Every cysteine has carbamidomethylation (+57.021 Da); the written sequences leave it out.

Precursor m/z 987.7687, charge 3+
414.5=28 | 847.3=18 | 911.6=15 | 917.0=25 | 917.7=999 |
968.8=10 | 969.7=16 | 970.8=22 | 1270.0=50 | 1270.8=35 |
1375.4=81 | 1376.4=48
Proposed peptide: none found
Measured neutral mass: 2960.284 Da

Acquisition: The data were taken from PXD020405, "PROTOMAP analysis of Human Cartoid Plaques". Taxonomy: Homo sapiens. Experimental condition: material: carotid atherosclerotic plaque tissue; clinical group: carotid atherosclerosis; method: SDS-PAGE in-gel tryptic digest, label-free LC-MS/MS; fraction: gel band 5. Enzymatic digestion was performed using trypsin. Dissociation method: CID. Low-resolution MS/MS; allow 0.5 m/z on fragment masses.